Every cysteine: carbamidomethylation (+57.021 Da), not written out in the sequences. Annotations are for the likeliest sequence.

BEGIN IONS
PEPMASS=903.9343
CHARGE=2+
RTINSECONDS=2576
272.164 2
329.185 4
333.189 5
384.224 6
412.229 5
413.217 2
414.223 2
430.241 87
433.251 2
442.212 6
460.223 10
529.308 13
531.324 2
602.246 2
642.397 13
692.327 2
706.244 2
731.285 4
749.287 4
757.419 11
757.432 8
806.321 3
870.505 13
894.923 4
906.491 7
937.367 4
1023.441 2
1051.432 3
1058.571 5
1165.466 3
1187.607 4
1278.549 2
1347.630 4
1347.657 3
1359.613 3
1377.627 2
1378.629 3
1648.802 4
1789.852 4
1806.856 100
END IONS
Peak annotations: 1806.856 -> parent; 430.241 -> y_4; 870.505 -> y_8; 642.397 -> y_6; 529.308 -> y_5; 757.419 -> y_7; 460.223 -> b_5; 442.212 -> b_5-H2O; 333.189 -> y_3; 1058.571 -> y_10; 412.229 -> y_4-H2O; 894.923 -> parent-H2O++; 1187.607 -> y_11; 731.285 -> b_7-H2O; 1648.802 -> y_15; 329.185 -> b_4; 1347.630 -> y_12; 749.287 -> b_7; 937.367 -> b_9; 1359.613 -> b_13-H2O; 806.321 -> b_8; 1378.629 -> b_13 iso1; 1165.466 -> b_11; 1278.549 -> b_12; 602.246 -> b_6-H2O; 272.164 -> b_3; 1377.627 -> b_13; 413.217 -> y_4-NH3
Suggested sequence: TGLGMCEGMLDLVPSAR (high)
Mass error: +3.7 ppm
Backbone bonds with an ion: 13 of 16
Protein match: Uracil phosphoribosyltransferase (upp, B8GYP3)
Protein positions: 80-96
Taxon: Caulobacter vibrioides
Stretches of unproven order: T1-G2, S15-R17

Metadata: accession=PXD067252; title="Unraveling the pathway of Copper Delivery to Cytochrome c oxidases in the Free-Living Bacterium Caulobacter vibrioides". The sample material stems from Caulobacter vibrioides NA1000. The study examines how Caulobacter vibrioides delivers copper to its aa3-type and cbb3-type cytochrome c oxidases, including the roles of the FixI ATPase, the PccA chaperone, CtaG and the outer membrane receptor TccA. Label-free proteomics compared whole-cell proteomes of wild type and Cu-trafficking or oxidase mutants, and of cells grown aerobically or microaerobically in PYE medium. Recorded for this sample: strain: NA1000; material: whole cells. Digestion enzyme: trypsin. Measurements were performed with timsTOF Pro as the instrument.